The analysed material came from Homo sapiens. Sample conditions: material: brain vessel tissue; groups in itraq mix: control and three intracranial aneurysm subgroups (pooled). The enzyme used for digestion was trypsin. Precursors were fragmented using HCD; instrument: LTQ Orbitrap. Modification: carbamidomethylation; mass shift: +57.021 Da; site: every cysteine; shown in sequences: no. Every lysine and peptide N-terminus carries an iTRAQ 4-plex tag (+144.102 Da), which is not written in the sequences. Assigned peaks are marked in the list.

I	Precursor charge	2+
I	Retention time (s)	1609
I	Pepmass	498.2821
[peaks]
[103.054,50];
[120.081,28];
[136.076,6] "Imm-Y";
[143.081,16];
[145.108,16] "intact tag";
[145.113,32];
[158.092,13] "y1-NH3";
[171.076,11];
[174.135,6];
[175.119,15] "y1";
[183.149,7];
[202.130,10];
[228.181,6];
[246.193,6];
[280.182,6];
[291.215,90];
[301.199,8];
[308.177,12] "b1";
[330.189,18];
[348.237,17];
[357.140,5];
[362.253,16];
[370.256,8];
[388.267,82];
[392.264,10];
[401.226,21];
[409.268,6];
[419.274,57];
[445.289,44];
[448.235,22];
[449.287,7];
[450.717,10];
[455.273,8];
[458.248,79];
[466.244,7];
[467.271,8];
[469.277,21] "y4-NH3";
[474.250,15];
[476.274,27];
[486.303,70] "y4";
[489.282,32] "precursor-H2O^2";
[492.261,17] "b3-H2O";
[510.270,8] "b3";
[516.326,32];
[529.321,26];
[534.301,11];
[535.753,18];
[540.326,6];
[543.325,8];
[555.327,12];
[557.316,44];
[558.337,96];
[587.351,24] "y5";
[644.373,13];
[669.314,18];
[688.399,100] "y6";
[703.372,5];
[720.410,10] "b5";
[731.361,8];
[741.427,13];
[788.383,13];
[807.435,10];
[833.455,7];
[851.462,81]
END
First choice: YTTPLTR, firm, 99%
Modifications: only the fixed ones; Elemental formula: C42[13C]3H74N11[15N]O13; Theoretical neutral mass: 994.5569 Da; Error: -7.3 ppm; Intensity explained: 23%; Backbone bonds with an ion: 5 of 6; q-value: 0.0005; Source protein: Amine oxidase [copper-containing] 3 (AOC3, Q16853); Protein positions: 394-400; Stretches of unproven order: P4-L5